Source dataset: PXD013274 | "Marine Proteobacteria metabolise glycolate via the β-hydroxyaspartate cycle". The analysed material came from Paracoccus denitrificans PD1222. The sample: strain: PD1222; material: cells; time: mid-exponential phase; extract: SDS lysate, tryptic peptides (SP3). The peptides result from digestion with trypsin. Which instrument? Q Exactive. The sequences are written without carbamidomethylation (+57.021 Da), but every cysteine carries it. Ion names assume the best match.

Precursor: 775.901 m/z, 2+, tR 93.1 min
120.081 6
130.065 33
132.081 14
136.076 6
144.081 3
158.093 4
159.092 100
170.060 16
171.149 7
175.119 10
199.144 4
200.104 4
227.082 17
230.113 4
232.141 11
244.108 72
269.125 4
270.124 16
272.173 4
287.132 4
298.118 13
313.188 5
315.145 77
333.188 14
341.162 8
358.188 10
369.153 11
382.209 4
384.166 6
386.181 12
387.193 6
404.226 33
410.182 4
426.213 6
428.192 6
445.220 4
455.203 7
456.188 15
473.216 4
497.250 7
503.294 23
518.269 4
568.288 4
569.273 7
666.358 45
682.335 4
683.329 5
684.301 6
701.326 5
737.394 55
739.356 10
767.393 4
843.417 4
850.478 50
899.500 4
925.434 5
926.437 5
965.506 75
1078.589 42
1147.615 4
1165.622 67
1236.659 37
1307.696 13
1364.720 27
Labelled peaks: immonium Y at 136.076; y_1-NH3 at 158.093; immonium W at 159.092; y_1 at 175.119; GAA internal at 200.104; AAS internal at 230.113; y_2 at 232.141; b_2 at 244.108; b_3 at 315.145; y_3 at 333.188; a_4 at 358.188; b_4 at 386.181; y_4 at 404.226; a_5 at 445.220; b_5-H2O at 455.203; b_5 at 473.216; y_5 at 503.294; b_6-H2O at 568.288; y_6 at 666.358; b_7 at 701.326; y_7 at 737.394; prec-NH3^2 at 767.393; y_8 at 850.478; y_9 at 965.506; y_10 at 1078.589; y_11-H2O at 1147.615; y_11 at 1165.622; y_12 at 1236.659; y_13 at 1307.696; y_14 at 1364.720
Sequence: WGAASLDLAYVATGR
P(correct): 99%
Theoretical neutral mass: 1549.7889 Da
Bonds covered: 14 of 14
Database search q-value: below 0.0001